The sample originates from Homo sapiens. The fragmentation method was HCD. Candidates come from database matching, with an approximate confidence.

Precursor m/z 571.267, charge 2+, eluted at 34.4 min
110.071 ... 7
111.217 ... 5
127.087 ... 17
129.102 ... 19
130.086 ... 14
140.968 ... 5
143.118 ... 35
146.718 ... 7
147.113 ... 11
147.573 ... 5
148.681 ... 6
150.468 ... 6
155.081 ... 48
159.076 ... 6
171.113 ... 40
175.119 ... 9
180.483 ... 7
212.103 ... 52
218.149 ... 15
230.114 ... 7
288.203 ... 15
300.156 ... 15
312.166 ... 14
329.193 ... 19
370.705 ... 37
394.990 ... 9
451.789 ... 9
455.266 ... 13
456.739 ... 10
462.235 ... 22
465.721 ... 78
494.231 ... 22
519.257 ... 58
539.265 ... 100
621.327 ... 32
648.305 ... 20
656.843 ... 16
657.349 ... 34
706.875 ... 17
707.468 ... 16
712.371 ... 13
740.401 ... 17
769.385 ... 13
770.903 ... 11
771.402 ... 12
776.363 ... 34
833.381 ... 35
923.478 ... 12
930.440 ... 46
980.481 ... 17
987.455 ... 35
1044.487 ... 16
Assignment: PGGPGGAEGPM[Oxidation]AK
How sure: almost certain, 99%
Bonds covered: 10 of 12
Protein: Ubiquitin-conjugating enzyme E2 S (UBE2S, Q16763)
Residues: 185-197
Organism: Homo sapiens
Residues the ladder does not order: G6-A7, P10-M11
Fragment assignments: 127.087 = a2, 129.102 = y1-H2O, 130.086 = y1-NH3, 147.113 = y1, 155.081 = b2, 212.103 = b3, 218.149 = y2, 462.235 = y4, 465.721 = y10++, 494.231 = b7, 519.257 = y5, 539.265 = precursor-CH4SO++, 648.305 = y6, 769.385 = y9-CH4SO, 776.363 = y8, 833.381 = y9, 930.440 = y10, 980.481 = y12-CH4SO, 987.455 = y11, 1044.487 = y12